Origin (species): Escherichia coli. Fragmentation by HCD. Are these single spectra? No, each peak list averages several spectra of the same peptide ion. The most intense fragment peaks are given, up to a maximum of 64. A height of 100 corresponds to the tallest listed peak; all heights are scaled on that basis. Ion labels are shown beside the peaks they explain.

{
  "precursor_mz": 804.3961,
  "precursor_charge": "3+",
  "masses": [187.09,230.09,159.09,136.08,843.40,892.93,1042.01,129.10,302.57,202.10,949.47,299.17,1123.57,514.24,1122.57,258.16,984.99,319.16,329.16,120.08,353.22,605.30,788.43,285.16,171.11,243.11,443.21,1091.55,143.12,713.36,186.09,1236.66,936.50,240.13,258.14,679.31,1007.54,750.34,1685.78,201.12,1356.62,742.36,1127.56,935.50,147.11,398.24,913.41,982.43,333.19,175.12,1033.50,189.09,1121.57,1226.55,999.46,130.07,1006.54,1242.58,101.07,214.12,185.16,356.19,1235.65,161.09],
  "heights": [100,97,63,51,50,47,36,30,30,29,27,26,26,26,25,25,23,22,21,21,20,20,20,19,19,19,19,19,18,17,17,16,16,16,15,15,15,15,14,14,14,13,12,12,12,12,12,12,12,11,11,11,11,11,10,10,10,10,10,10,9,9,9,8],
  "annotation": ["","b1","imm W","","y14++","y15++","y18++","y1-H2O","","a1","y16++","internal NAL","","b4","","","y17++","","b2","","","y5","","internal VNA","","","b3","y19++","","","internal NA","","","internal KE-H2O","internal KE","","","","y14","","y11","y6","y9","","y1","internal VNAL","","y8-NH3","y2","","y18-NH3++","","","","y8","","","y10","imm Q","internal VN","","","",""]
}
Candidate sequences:
1. (+43.01)-WVNALVSELNDKEQHGSQWK (99%)
Elemental formula: C106H159N31O34
Protein match: DNA gyrase subunit B (gyrB, P0AES6)
Species: Escherichia coli
Residues whose order the peaks leave open: S7-L9, E13-Q14, G16-Q18